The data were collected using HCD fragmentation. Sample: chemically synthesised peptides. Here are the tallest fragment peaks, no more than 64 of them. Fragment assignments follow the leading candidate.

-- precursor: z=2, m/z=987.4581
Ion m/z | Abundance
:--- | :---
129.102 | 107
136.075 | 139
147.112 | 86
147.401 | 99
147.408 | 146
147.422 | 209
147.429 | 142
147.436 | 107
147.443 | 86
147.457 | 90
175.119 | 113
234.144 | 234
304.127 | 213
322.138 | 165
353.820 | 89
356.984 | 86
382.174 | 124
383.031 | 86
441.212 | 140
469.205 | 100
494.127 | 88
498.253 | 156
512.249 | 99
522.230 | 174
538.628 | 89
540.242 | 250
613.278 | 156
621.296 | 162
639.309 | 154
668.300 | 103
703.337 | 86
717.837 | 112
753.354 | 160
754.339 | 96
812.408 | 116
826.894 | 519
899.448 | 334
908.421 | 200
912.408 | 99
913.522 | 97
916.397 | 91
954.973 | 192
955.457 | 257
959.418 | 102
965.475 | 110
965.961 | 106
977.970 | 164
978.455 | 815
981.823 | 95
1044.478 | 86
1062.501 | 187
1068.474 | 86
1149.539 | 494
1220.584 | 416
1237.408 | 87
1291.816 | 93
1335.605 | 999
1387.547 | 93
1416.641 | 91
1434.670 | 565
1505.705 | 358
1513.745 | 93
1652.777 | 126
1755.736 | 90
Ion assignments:
147.112  y1
234.144  y2
498.253  y4
613.278  y5
812.408  y7
899.448  y8
1062.501  y9
1149.539  y10
1220.584  y11
1335.605  y12
668.300  y12 2+
1434.670  y13
717.837  y13 2+
1505.705  y14
753.354  y14 2+
1652.777  y15
826.894  y15 2+
908.421  y16 2+
322.138  b3
469.205  b4
540.242  b5
639.309  b6
754.339  b7
912.408  b9
129.102  y1-H2O
1416.641  y13-H2O
304.127  b3-H2O
522.230  b5-H2O
621.296  b6-H2O
441.212  a4
512.249  a5
978.455  parent-H2O 2+
382.174  internal YFA
136.075  imm Y
Best hit: GTYFAVDASYSAKDTYSK (confident, 99%)
Mods: none
Calculated monoisotopic mass: 1972.9054 Da
Bonds covered: 14 of 17
Measured neutral mass: 1972.902 Da